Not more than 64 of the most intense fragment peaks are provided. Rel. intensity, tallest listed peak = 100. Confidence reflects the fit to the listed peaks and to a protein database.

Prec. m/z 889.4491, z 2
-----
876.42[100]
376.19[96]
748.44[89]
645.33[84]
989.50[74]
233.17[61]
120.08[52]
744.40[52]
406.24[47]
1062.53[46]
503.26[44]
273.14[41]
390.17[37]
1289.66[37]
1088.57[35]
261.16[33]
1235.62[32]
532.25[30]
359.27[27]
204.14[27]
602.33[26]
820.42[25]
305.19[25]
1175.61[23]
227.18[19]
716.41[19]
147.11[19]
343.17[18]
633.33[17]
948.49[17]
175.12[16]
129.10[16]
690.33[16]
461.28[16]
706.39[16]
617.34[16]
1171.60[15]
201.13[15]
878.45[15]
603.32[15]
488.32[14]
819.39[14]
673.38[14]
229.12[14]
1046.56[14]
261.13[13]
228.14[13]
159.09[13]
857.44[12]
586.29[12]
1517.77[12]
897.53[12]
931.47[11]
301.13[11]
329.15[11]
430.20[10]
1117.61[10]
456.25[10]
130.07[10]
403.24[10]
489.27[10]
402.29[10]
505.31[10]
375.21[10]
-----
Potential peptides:
  VNDTLM[Oxidation]VIGADTDIER, probability 0.99
Formula: C73H124N20O29S | Share of listed intensity explained: 19% | Cleavages seen: 8 of 15 | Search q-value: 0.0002 | Species: Brochothrix thermosphacta | Measured neutral mass: 1776.884 Da
Labelled peaks:
876.42 y8
989.50 y9
1088.57 y10
1235.62 y11
633.33 y5
175.12 y1
690.33 b6
1171.60 y11-CH4SO
329.15 b3
430.20 b4
Probable second peptide in the scan: FIDINLNQNSNVTTGK, charge 2, m/z 889.47; its peaks: y1 147.11, y2 204.14, b2 261.16, y3 305.19, b3 376.19, y4 406.24, b4 489.27, y5 505.31, b5 603.32, y7 706.39, b6 716.41, y8 820.42, y9 948.49, y10 1062.53, y11 1175.61, y12 1289.66

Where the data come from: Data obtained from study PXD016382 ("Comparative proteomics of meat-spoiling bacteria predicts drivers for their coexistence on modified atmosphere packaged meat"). Experimental condition: material: bacterial cells; medium: meat simulation medium; time: exponential growth phase. The peptides come from proteins digested with trypsin. Tandem mass spectra were obtained on Q Exactive HF-X by means of HCD fragmentation.